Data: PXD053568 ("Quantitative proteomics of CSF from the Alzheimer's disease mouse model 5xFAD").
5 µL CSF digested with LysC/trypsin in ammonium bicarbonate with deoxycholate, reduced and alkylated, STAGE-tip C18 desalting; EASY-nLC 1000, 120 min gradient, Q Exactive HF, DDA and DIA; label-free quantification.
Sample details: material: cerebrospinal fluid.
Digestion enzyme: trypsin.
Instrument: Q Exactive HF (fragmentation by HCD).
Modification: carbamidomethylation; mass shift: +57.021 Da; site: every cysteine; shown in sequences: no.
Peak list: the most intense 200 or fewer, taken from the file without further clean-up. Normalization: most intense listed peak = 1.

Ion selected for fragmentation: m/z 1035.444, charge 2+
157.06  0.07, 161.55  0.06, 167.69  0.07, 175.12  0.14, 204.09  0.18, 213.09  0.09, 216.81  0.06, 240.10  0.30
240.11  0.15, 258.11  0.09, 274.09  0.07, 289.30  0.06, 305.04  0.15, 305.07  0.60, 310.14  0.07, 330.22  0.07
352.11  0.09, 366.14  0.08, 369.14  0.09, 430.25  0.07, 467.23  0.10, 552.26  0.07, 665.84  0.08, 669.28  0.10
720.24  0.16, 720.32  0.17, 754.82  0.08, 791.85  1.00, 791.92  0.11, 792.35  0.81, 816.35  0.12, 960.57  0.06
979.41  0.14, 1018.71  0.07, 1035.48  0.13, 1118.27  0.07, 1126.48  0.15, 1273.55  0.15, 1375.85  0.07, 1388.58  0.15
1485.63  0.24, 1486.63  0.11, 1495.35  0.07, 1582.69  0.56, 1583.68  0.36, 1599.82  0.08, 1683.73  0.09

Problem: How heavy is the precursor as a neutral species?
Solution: A neutral mass of 2068.873 Da follows from (m/z − 1.00728) × 2.

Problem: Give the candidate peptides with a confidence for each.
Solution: {"EQETPPDFFYFSDYER": "99%"}

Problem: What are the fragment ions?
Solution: y12 2+ (791.85) | y12 2+ 13C (792.35) | y12 (1582.69) | y12 13C (1583.68) | b2-H2O (240.10) | y11 (1485.63) | y10 (1388.58) | y9 (1273.55) | y8 (1126.48) | y7 (979.41) | y1 (175.12) | y6 (816.35) | y11 13C (1486.63) | y5 (669.28) | y3 (467.23) | y13 (1683.73) | b3-H2O (369.14) | int(PD) (213.09) | b2 (258.11) | int(PPD) (310.14)

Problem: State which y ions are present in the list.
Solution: y1, y3, y5, y6, y7, y8, y9, y10, y11, y12 and y13.

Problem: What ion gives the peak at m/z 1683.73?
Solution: m/z 1683.73 = y13; the last 13 residues (TPPDFFYFSDYER), charge 1+.